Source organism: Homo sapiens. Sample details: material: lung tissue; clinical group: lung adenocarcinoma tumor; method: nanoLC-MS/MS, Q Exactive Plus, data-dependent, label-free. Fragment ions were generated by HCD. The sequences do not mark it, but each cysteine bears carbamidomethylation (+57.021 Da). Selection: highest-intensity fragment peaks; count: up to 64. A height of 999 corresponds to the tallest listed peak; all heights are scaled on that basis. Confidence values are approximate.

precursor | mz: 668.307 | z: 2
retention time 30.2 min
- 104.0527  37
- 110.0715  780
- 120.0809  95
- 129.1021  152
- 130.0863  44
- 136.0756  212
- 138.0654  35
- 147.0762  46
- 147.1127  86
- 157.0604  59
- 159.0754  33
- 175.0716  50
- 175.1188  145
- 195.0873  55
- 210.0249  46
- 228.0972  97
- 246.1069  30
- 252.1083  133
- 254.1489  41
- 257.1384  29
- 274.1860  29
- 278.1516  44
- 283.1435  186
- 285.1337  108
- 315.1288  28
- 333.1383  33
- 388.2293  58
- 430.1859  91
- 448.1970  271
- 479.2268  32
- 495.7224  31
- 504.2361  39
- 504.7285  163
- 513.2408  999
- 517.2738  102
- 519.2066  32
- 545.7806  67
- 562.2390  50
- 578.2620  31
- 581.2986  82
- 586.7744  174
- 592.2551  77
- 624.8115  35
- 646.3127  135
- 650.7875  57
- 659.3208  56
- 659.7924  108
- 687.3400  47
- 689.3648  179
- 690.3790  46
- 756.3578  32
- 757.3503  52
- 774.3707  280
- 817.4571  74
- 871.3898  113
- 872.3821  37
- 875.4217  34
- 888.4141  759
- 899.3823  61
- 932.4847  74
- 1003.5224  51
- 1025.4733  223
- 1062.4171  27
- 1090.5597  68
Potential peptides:
* YFHNQEENVR (confidence 0.99)
Modified residues: none; Explained intensity: 73%; Bonds covered: 9 of 9; Precursor neutral mass: 1334.599 Da
Annotation: imm(H) = 110.0715, imm(F) = 120.0809, imm(Y) = 136.0756, y1 = 175.1188, internal HN = 252.1083, internal FH-CO = 257.1384, y2 = 274.1860, a2 = 283.1435, internal FH = 285.1337, y3 = 388.2293, b3-H2O = 430.1859, b3 = 448.1970, y8-H2O^2 = 504.2361, y8-NH3^2 = 504.7285, y8^2 = 513.2408, y4 = 517.2738, b4 = 562.2390, y9-NH3^2 = 578.2620, y9^2 = 586.7744, y5 = 646.3127, parent-NH3^2 = 659.7924, y6-H2O = 756.3578, y6-NH3 = 757.3503, y6 = 774.3707, y7-NH3 = 871.3898, y7 = 888.4141, y8 = 1025.4733, b8 = 1062.4171